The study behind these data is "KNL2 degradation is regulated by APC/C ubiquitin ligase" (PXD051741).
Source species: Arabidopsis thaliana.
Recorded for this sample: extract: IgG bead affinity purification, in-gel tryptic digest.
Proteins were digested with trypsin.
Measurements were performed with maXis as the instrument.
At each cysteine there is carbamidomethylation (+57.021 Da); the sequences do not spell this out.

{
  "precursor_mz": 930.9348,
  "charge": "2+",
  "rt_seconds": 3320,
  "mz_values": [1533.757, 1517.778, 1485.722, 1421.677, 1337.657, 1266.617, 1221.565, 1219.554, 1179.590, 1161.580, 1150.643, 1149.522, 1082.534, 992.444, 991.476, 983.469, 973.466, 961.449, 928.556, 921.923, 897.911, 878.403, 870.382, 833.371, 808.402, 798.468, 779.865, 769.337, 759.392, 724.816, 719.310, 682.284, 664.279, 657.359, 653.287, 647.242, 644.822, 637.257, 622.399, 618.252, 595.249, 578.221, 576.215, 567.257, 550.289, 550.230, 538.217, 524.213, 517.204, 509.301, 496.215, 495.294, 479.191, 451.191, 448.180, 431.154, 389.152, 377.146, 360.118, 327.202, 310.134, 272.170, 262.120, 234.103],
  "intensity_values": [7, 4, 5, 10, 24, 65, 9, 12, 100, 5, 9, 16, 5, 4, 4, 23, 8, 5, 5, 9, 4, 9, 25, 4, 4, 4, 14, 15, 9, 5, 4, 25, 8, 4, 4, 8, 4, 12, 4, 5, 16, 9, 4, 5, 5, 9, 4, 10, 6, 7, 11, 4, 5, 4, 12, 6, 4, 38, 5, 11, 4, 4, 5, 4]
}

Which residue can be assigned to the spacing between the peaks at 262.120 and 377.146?
Spacing 115.026 -> aspartate (D), residue mass 115.027.

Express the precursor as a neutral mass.
Take the m/z, subtract 1.00728, multiply what remains by 2, and you get 1859.855 Da.

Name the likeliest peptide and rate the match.
FNDFASPVLTSSDFDAK (confidence 99%)

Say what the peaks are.
* 769.337 = y7
* 870.382 = y8
* 983.469 = y9
* 1082.534 = y10
* 1337.657 = y13
* 262.120 = b2
* 377.146 = b3
* 524.213 = b4
* 595.249 = b5
* 682.284 = b6
* 878.403 = b8
* 991.476 = b9
* 360.118 = b3-NH3
* 578.221 = b5-NH3
* 664.279 = b6-H2O
* 973.466 = b9-H2O
* 496.215 = a4
* 567.257 = a5
* 921.923 = precursor-H2O²⁺
* 448.180 = internal-NDFA

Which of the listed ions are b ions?
b2, b3, b4, b5, b6, b8 and b9.

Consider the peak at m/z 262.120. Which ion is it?
The peak at m/z 262.120 is b2: the first 2 residues (FN), charge 1+.

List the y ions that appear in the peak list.
y7, y8, y9, y10 and y13.

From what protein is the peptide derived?
EH domain-containing protein 2 (EHD2, B3LF48), residues 181 to 197; the same sequence is also encoded elsewhere (other genes: 4).